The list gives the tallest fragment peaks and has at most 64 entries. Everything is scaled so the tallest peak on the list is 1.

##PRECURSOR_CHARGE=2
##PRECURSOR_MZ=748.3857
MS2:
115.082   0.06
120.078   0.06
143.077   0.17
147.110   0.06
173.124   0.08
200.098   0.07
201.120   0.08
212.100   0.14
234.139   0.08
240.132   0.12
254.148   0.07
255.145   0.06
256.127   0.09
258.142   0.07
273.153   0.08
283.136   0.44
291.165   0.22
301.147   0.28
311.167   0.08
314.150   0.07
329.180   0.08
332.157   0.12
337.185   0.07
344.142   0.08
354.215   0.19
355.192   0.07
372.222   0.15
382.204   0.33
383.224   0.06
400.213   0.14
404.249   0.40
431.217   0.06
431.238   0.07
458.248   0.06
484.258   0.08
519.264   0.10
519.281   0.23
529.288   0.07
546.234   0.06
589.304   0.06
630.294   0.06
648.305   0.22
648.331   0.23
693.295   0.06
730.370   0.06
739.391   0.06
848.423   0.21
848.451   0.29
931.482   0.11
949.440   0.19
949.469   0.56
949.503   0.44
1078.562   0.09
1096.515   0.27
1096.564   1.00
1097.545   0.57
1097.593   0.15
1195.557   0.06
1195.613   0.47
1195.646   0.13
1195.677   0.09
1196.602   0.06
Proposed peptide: NPFVYKVETVGDK
Reliability: strong, 90%
Molecular formula: C69H106N16O21; Theoretical neutral mass: 1494.7718 Da; Precursor mass error: -10.0 ppm; Intensity explained: 16%; Bond coverage: 5 of 12; From protein: Guanylate cyclase soluble subunit beta-1 (GUCY1B1, Q02153); Location: 466-478; Species: Homo sapiens; Precursor neutral mass: 1494.757 Da; Stretches of unproven order: N1-P2, F3-V4, Y5-V7, V10-K13
Peaks accounted for:
212.100 b2
301.147 y3-H2O
400.213 y4-H2O
458.248 b4
519.281 y5
648.331 y6
730.370 y7-NH3
739.391 p-H2O(2+)
848.451 b7
1078.562 b9

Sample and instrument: Source species: Homo sapiens. Recorded for this sample: strain: 414C2 induced pluripotent stem cell line; material: cells. Proteins were digested with trypsin. Analysis was carried out on TripleTOF 5600.